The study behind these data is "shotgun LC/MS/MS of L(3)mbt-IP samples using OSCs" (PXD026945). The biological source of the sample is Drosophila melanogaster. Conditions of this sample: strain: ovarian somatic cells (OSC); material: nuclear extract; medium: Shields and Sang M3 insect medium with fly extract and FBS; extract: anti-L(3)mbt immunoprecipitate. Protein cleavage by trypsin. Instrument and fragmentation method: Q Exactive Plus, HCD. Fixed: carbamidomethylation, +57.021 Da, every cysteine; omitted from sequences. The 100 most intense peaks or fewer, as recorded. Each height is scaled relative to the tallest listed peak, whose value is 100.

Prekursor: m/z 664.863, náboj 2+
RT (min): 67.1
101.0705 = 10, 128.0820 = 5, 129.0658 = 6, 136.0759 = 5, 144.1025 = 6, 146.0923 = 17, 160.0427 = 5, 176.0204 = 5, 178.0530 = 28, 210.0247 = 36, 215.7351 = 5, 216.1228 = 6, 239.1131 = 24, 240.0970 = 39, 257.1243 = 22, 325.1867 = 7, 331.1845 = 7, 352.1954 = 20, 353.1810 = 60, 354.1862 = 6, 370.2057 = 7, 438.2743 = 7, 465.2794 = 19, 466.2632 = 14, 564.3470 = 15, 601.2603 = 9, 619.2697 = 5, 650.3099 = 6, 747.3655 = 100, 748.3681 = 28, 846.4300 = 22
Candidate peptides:
  QQLIVPPDYQK	confident
Modified residues: none; Formula: C61H97N15O18; Monoisotopic mass: 1327.7136 Da; Matched intensity: 74%; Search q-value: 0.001; Protein match: Tumor-supressor protein (l(3)mbt, O76931); Location: 1022-1032; Taxon: Drosophila melanogaster; Measured neutral mass: 1327.711 Da; Order not shown by the fragments: P7-K11
Annotated peaks: a1 at 101.0705, immonium Y at 136.0759, b2-H2O at 239.1131, b2-NH3 at 240.0970, b2 at 257.1243, b3-H2O at 352.1954, b3-NH3 at 353.1810, b3-NH3 isotope at 354.1862, b3 at 370.2057, b4-H2O at 465.2794, b4-NH3 at 466.2632, b5-H2O at 564.3470, int. PPDYQ at 601.2603, y5 at 650.3099, y6 at 747.3655, y6 isotope at 748.3681, y7 at 846.4300